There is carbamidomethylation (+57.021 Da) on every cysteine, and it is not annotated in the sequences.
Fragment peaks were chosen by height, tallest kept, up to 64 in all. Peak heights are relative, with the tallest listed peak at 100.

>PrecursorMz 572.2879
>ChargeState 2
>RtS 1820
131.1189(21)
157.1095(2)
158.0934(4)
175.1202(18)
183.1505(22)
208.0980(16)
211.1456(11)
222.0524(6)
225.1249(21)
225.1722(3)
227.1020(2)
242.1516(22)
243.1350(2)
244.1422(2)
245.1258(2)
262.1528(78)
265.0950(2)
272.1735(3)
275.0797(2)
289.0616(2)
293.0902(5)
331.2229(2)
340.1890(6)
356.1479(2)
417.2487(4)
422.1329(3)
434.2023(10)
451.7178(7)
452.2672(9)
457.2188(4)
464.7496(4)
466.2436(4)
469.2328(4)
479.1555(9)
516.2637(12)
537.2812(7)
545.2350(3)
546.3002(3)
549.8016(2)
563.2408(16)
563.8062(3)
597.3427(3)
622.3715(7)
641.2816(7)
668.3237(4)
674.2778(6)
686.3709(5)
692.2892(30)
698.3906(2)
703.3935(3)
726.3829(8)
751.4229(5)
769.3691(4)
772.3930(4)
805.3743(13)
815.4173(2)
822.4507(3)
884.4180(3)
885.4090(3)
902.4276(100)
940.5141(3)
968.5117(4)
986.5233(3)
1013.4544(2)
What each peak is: 175.1202: y1; 262.1528: y2; 434.2023: y4; 563.2408: y5; 692.2892: y6; 805.3743: y7; 902.4276: y8; 451.7178: y8++; 242.1516: b2; 157.1095: y1-H2O; 158.0934: y1-NH3; 244.1422: y2-H2O; 245.1258: y2-NH3; 545.2350: y5-H2O; 674.2778: y6-H2O; 884.4180: y8-H2O; 885.4090: y8-NH3; 1013.4544: y9-NH3; 225.1249: b2-NH3; 183.1505: int(PL-CO); 211.1456: int(PL); 243.1350: int(LQ(+0.98)); 340.1890: int(PLQ(+0.98)); 469.2328: int(PLQ(+0.98)E); 641.2816: int(PLQ(+0.98)EGD)
Peptide: LQPLQ(+0.98)EGDSR
Est. probability: 99%
Modified residues: deamidation on Q5
Elemental formula: C47H78N14O19
Precursor mass error: +3.9 ppm
Explained intensity: 68%
Organism: Homo sapiens
Neutral mass: 1142.561 Da
Stretches of unproven order: L1-Q2, G7-D8

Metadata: The sample analysed here came from Homo sapiens. The proteins were cleaved with trypsin. Fragmentation mode: HCD.